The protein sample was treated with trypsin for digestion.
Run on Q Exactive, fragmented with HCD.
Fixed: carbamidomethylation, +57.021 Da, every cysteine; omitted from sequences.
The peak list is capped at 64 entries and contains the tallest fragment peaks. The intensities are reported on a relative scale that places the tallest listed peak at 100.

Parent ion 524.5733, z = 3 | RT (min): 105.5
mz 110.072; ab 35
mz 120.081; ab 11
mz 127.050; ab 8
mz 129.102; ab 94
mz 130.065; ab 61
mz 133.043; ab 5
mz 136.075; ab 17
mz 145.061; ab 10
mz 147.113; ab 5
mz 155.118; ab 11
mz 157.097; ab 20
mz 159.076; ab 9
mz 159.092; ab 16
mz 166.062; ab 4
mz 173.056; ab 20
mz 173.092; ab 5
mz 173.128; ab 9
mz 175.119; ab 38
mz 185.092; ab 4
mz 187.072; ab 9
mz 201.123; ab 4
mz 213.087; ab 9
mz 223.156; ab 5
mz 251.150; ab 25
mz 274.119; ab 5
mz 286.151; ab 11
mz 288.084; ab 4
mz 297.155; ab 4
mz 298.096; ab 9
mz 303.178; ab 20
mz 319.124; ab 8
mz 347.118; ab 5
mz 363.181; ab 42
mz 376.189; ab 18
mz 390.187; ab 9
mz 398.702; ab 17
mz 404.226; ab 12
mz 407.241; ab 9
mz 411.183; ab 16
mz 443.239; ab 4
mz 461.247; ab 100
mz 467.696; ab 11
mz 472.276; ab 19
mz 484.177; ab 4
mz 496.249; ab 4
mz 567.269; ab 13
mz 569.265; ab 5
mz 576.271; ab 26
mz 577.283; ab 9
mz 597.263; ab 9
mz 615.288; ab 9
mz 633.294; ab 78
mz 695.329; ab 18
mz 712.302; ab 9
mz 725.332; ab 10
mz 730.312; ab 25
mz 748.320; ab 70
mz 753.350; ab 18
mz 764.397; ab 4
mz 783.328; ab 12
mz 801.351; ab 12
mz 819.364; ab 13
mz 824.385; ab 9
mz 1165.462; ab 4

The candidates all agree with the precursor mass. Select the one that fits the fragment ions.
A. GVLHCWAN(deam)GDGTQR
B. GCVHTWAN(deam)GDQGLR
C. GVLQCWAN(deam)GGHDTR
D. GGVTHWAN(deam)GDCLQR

GVLHCWAN(deam)GDGTQR, choice A.

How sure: very strong, 99%
Identified fragments:
110.07 → imm(H)
129.10 → a2
133.04 → imm(C(cam))
145.06 → internal N(deam)G-CO
157.10 → b2
159.08 → internal GT
159.09 → imm(W)
173.06 → internal N(deam)G
175.12 → y1
187.07 → internal AN(deam)
223.16 → internal LH-CO
251.15 → internal LH
286.15 → y2-NH3
288.08 → internal N(deam)GD
298.10 → internal HC
303.18 → y2
319.12 → internal CW-CO
347.12 → internal CW
404.23 → y3
407.24 → b4
411.18 → internal LHC
443.24 → y4-H2O
461.25 → y4
484.18 → internal HCW
567.27 → b5
576.27 → y5
597.26 → internal LHCW
615.29 → y6-H2O
633.29 → y6
730.31 → y7-H2O
748.32 → y7
753.35 → b6
801.35 → y8-H2O
819.36 → y8
824.39 → b7
1165.46 → y10